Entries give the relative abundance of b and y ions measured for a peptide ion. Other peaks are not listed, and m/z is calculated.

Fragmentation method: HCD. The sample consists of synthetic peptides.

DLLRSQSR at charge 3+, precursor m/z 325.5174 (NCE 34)
175.119	536	y1
229.118	70	b2
262.151	58	y2
317.175	122	y5++
373.717	999	y6++
390.210	16	y3
430.259	287	y7++
477.242	194	y4

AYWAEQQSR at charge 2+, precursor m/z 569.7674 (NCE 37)
175.119	81	y1
235.108	85	b2
262.151	89	y2
390.210	66	y3
421.187	51	b3
492.224	27	b4
518.268	256	y4
647.311	502	y5
718.348	999	y6
904.427	542	y7

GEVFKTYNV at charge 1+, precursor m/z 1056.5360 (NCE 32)
187.071	271	b2
232.129	66	y2
286.140	999	b3
395.193	31	y3
433.208	236	b4
561.303	166	b5
624.335	331	y5
662.351	626	b6
771.404	178	y6
825.414	175	b7
870.472	25	y7
939.457	82	b8

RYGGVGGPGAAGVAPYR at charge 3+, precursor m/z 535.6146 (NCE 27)
175.119	54	y1
218.121	65	y3++
253.640	49	y4++
295.656	18	b6++
303.174	34	y5++
324.167	53	b7++
331.685	11	y6++
338.182	19	y2
367.203	29	y7++
372.693	103	b8++
401.204	546	b9++
434.215	30	b4
435.235	417	y3
436.722	529	b10++
472.241	202	b11++
479.759	234	y10++
500.752	218	b12++
506.272	806	y4
508.270	54	y11++
533.283	104	b5
536.780	369	y12++
550.286	67	b13++
585.804	29	b14++
590.305	88	b6
605.341	236	y5
643.336	16	y15++
647.326	484	b7
662.362	999	y6
733.399	470	y7
801.400	386	b9
804.436	63	y8
861.458	96	y9
872.437	233	b10
943.474	71	b11
1000.496	175	b12

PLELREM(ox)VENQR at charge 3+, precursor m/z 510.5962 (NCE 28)
175.119	13	y1
211.144	129	b2
303.178	6	y2
305.190	5	b5++
323.169	2	y5++
340.187	35	b3
369.711	4	b6++
417.220	29	y3
443.229	25	b7++
453.271	4	b4
492.763	11	b8++
539.259	32	y8++
546.263	32	y4
557.284	9	b9++
595.801	205	y9++
614.306	6	b10++
645.331	20	y5
660.322	999	y10++
716.864	749	y11++
792.367	6	y6
885.450	3	b7
921.409	7	y7

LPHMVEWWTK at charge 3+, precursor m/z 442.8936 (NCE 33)
147.113	479	y1
211.144	50	b2
248.160	915	y2
310.663	22	y4++
348.203	424	b3
434.240	772	y3
447.221	25	b7++
479.243	316	b4
558.768	999	y8++
578.312	183	b5
607.295	466	y9++
620.319	562	y4
707.354	141	b6
749.362	344	y5
848.430	380	y6
893.434	39	b7
979.471	743	y7
1116.530	104	y8

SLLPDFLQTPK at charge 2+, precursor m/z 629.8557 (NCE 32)
147.113	22	y1
201.123	999	b2
244.166	132	y2
314.207	98	b3
345.213	120	y3
367.216	2	y6++
473.256	910	y8++
529.798	98	y9++
586.356	91	y5
673.356	3	b6
733.424	234	y6
848.451	206	y7
945.504	923	y8
1058.588	75	y9

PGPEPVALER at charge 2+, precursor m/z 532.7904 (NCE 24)
155.081	124	b2
175.119	46	y1
252.134	23	b3
304.162	17	y2
342.706	77	y6++
381.177	483	b4
417.246	23	y3
455.753	794	y8++
478.230	10	b5
484.264	209	y9++
488.283	47	y4
577.298	23	b6
587.351	28	y5
648.335	21	b7
684.404	999	y6
761.419	13	b8
813.446	64	y7
890.462	32	b9
910.499	169	y8
967.521	283	y9

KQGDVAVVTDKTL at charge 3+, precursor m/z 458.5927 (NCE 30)
132.102	165	y1
233.150	28	y2
257.161	25	b2
289.163	44	y5++
300.161	37	b6++
338.697	80	y6++
349.695	24	b7++
361.245	106	y3
429.209	106	b4
449.753	74	b9++
476.271	177	y4
528.278	391	b5
571.314	50	b11++
577.319	631	y5
599.315	999	b6
621.838	15	b12++
676.388	378	y6
698.383	676	b7
775.456	67	y7
797.452	61	b8

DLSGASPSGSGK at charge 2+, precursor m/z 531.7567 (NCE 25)
147.113	14	y1
204.134	22	y2
229.118	396	b2
266.640	2	y6++
291.166	11	y3
316.150	141	b3
345.674	8	y8++
348.188	18	y4
373.172	23	b4
374.185	4	y9++
417.701	177	y10++
435.220	10	y5
444.209	83	b5
474.243	26	y11++
531.241	225	b6
532.273	498	y6
619.305	373	y7
690.342	151	y8
747.363	434	y9
834.395	999	y10
859.379	4	b10

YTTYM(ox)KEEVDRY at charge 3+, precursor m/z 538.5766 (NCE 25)
182.081	11	y1
265.118	183	b2
276.642	4	y4++
338.182	27	y2
366.166	4	b3
405.685	3	y6++
453.209	47	y3
467.205	15	b7++
469.733	20	y7++
531.726	11	b8++
543.250	94	y8++
552.278	51	y4
581.260	3	b9++
624.782	190	y9++
675.306	999	y10++
681.320	52	y5
716.824	41	b11++
725.830	452	y11++
810.363	38	y6
933.402	3	b7
938.458	28	y7
1062.445	4	b8
1085.493	11	y8
1248.557	3	y9

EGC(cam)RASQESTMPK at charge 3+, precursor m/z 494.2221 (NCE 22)
147.113	32	y1
187.071	17	b2
238.631	18	y4++
244.166	425	y2
282.147	109	y5++
331.140	36	b6++
346.668	53	y6++
375.206	97	y3
395.169	38	b7++
410.697	149	y7++
454.213	62	y8++
476.254	181	y4
489.732	23	y9++
503.203	19	b4
503.206	19	b9++
563.286	994	y5
567.782	114	y10++
574.240	27	b5
647.798	112	y11++
661.272	50	b6
676.308	118	y12++
692.328	999	y6
789.331	40	b7
820.387	220	y7
907.419	58	y8

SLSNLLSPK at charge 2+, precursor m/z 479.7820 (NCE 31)
147.113	79	y1
201.123	334	b2
244.166	300	y2
288.155	37	b3
331.198	272	y3
402.198	30	b4
436.266	15	y8++
444.282	129	y4
515.282	58	b5
557.366	131	y5
671.409	143	y6
758.441	999	y7
871.525	15	y8

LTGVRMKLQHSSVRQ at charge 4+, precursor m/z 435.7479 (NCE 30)
147.076	42	y1
215.139	39	b2
303.178	6	y2
343.208	5	b9+++
357.188	98	y6++
393.736	11	b7++
402.246	23	y3
421.217	8	y7++
457.254	5	y11+++
477.759	11	y8++
489.278	76	y4
490.277	34	y12+++
509.284	477	y13+++
542.967	999	y14+++
576.310	189	y5
582.837	11	b10++
685.378	9	y11++
713.369	87	y6
786.465	14	b7
841.427	12	y7